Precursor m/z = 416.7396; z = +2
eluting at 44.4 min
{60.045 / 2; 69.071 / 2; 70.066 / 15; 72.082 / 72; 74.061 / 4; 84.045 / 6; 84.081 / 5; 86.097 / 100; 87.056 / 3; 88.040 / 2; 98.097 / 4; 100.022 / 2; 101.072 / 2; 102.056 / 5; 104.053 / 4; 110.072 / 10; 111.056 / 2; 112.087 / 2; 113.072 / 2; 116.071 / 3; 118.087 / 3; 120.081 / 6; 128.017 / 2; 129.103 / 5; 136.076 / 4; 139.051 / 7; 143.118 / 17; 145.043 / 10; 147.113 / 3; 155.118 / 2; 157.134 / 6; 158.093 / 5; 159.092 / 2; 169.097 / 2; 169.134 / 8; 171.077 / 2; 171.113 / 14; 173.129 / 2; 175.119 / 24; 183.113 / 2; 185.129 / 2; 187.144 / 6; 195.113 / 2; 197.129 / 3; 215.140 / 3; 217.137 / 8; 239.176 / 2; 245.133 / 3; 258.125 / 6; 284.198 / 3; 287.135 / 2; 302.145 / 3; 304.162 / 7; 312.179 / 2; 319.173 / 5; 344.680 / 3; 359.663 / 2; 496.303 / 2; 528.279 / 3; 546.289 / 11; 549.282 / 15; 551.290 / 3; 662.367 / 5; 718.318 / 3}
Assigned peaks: {"y1 +R": 175.119, "y3 +SG": 319.173, "y5 +MV": 549.282, "y6 +I": 662.367, "b2 +VA": 171.113, "b3 +I": 284.198, "y1-NH3": 158.093, "y3-NH3": 302.145, "a2": 143.118, "int(AI-CO)": 157.134, "int(AI)": 185.129, "int(IM-CO)": 217.137, "int(IM)": 245.133, "imm(S)": 60.045, "imm(V)": 72.082, "imm(L/I)": 86.097, "imm(M)": 104.053, "imm(R-NH3)": 112.087}
Putative peptide: VAIMVSGR (prob. 80%)

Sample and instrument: This one is from Homo sapiens. The enzyme used for digestion was trypsin. The fragmentation method was HCD.